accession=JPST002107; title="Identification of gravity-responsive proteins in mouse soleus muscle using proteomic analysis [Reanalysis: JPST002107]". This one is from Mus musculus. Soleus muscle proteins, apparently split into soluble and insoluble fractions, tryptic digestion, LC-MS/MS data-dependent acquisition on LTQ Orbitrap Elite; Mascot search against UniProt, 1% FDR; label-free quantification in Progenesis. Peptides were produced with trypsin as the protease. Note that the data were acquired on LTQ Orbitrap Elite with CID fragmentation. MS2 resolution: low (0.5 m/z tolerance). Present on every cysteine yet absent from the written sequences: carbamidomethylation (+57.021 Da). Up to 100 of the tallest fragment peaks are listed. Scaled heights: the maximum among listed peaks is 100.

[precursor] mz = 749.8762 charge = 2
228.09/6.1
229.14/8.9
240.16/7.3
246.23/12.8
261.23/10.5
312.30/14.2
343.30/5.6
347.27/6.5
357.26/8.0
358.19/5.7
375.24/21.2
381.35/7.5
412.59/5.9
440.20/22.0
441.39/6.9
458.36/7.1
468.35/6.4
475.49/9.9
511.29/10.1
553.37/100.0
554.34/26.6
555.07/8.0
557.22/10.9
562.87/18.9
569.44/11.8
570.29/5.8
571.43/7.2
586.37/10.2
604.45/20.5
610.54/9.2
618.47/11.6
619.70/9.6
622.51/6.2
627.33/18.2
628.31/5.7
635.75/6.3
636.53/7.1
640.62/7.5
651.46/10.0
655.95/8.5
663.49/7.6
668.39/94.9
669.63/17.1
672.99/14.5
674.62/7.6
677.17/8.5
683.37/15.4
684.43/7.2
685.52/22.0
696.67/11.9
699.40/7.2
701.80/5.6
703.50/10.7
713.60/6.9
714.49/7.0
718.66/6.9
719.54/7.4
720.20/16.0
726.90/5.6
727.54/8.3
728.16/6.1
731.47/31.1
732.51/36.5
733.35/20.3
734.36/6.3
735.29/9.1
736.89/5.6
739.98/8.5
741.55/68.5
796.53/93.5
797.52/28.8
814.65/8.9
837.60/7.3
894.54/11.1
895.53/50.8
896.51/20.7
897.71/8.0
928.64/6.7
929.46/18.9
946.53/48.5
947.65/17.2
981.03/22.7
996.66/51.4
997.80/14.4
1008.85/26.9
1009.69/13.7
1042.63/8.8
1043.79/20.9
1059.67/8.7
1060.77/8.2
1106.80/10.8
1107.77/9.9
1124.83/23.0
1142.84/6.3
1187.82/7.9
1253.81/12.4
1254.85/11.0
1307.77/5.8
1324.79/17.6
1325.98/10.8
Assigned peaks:
y2: 312.30
y3: 440.20
y4: 553.37
y5: 668.39
y6: 796.53
y7: 895.53
y8: 996.66
y9: 1124.83
y9++: 562.87
y10: 1253.81
b2: 246.23
b3: 375.24
b5: 604.45
b6: 703.50
b8: 946.53
b9: 1059.67
b11: 1324.79
y5-NH3: 651.46
b2-H2O: 228.09
b2-NH3: 229.14
b3-H2O: 357.26
b5-H2O: 586.37
b8-H2O: 928.64
b8-NH3: 929.46
b9-NH3: 1042.63
b11-NH3: 1307.77
a3: 347.27
y3 M+1: 441.39
y4 M+1: 554.34
y6 M+1: 797.52
y7 M+1: 896.51
b8 M+1: 947.65
y8 M+1: 997.80
y10 M+1: 1254.85
b11 M+1: 1325.98
Call: NMEQTVKDLQHR - 99%
Chemical formula: C61H103N21O21S; Precursor mass error: +1.4 ppm; Bonds covered: 10 of 11; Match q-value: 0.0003; Precursor neutral mass: 1497.738 Da; Order not fixed by the main ion series: N1-M2